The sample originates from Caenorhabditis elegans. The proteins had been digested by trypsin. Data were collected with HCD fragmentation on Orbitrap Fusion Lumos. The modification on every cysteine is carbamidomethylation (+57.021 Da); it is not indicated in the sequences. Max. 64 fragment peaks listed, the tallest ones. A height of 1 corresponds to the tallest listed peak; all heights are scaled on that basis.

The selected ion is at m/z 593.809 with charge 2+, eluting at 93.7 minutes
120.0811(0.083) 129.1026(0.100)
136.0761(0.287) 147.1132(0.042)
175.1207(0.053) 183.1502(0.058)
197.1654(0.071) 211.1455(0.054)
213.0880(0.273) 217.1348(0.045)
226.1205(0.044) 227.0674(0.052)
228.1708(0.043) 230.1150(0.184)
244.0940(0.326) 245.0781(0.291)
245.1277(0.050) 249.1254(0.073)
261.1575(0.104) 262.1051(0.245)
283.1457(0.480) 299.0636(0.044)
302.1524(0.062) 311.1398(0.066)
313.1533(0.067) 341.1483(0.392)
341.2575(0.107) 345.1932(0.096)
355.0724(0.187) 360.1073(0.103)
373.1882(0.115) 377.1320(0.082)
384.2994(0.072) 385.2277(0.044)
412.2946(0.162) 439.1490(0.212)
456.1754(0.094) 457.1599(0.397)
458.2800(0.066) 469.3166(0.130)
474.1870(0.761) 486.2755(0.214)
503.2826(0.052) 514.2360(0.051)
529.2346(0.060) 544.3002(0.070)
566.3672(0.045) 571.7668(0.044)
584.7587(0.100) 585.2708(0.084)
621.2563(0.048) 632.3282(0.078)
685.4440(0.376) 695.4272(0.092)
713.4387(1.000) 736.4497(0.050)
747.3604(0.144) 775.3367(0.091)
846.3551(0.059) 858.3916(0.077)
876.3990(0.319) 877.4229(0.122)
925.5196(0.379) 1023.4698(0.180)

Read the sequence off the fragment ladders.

The precursor at m/z 593.809 with charge 2+ has a neutral mass of 1185.603 Da.

y series, read from the C-terminus, starting from water plus a proton (19.018):
y2 262.1051: +243.0873 = a gap consistent with D + Q, or E + N, or G + W
y3 377.1320: +115.0269 = D
y4 474.1870: +97.0550 = P
y5 621.2563: +147.0693 = F
y7 775.3367: +154.0804 = a gap consistent with G + P
MH+ exceeds the last y ion by 411.27, corresponding to an unassigned stretch

b series, reading in from the N-terminus, initial value a proton (1.007):
b2 228.1708: +227.1635 = a gap consistent with K + V
b3 341.2575: +113.0867 = L/I
b4 412.2946: +71.0371 = A
b5 469.3166: +57.0220 = G
b6 566.3672: +97.0506 = P
b7 713.4387: +147.0715 = F
b9 925.5196: +212.0809 = a gap consistent with D + P
Mass difference, last b ion to MH+ minus H2O: 243.08 = a gap consistent with D + Q, or E + N

So far the sequence reads <gap 227.1635>LAGPFPD<gap 243.0873>, with masses in place of the unread parts. Read L as L or I.

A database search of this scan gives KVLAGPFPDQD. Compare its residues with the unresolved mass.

KV accounts for the 227.1635 gap (calc. 227.163).
QD accounts for the 243.0873 gap (calc. 243.086).
The whole peptide comes to 1185.603 Da, against 1185.603 measured.

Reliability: 0.99
Identified fragments:
immonium F: 120.0811
b2-NH3+: 211.1455
int PD: 213.0880
int PF-CO: 217.1348
int AGP: 226.1205
b2+: 228.1708
y2-H2O+: 244.0940
y2-NH3+: 245.0781
int PF: 245.1277
y2+: 262.1051
int GPF: 302.1524
int PDQ: 341.1483
b3+: 341.2575
y3-NH3+: 360.1073
int AGPF: 373.1882
y3+: 377.1320
a4+: 384.2994
b4+: 412.2946
y4-H2O+: 456.1754
y4-NH3+: 457.1599
b5+: 469.3166
y4+: 474.1870
b6+: 566.3672
int PFPDQ: 585.2708
y5+: 621.2563
a7+: 685.4440
b7-H2O+: 695.4272
b7+: 713.4387
y7+: 775.3367
b9+: 925.5196
Likely also present: YFEDEELNK (2+), giving y1+ 147.1132, y2+ 261.1575, b2+ 311.1398, y4+ 503.2826, y5+ 632.3282, y6+ 747.3604, y7+ 876.3990, y8+ 1023.4698